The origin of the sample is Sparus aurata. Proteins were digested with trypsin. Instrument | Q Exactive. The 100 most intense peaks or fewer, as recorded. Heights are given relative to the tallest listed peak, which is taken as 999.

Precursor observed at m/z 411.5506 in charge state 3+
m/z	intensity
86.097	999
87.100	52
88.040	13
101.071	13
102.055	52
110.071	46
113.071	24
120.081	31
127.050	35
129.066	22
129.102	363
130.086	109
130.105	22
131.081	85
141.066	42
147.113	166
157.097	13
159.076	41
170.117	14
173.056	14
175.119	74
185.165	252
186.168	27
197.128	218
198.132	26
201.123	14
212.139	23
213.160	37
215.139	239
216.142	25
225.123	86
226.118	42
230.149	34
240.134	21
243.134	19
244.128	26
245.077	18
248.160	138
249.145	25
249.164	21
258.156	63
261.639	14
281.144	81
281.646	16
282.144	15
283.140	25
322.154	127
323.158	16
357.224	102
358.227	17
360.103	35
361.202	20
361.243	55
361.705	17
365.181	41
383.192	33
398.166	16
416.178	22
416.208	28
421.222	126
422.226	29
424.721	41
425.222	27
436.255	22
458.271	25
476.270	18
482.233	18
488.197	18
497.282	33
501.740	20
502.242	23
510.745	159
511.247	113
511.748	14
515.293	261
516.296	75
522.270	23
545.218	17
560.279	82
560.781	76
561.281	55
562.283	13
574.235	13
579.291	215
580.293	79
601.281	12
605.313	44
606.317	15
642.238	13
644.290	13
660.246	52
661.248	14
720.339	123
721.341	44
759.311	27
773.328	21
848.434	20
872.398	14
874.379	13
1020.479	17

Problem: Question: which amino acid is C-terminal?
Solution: Lysine, i.e. K.

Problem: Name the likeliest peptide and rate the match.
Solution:
1. IVGDKDEDITK (confidence 99%)

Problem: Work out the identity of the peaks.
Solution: 86.097: immonium L/I; 87.100: immonium L/I isotope; 88.040: immonium D; 102.055: immonium E; 129.102: y(1)-H2O; 130.086: y(1)-NH3; 130.105: y(1)-H2O isotope; 147.113: y(1); 157.097: VG internal; 173.056: GD internal; 185.165: a(2); 186.168: a(2) isotope; 197.128: IT-H2O internal; 198.132: IT-H2O internal isotope; 213.160: b(2); 215.139: IT internal; 216.142: IT internal isotope; 230.149: y(2)-H2O; 244.128: DK internal; 245.077: DE internal; 248.160: y(2); 249.164: y(2) isotope; 360.103: DED internal; 361.243: y(3); 416.178: GDKD internal; 416.208: y(7)-NH3²⁺; 424.721: y(7)²⁺; 425.222: y(7)²⁺ isotope; 476.270: y(4); 482.233: y(8)²⁺; 488.197: DKDE internal; 501.740: y(9)-H2O²⁺; 502.242: y(9)-H2O²⁺ isotope; 510.745: y(9)²⁺; 511.247: y(9)²⁺ isotope; 511.748: y(9)²⁺ 2nd isotope; 560.279: y(10)²⁺; 560.781: y(10)²⁺ isotope; 561.281: y(10)²⁺ 2nd isotope; 605.313: y(5); 606.317: y(5) isotope; 720.339: y(6); 721.341: y(6) isotope; 848.434: y(7); 872.398: b(8); 1020.479: y(9)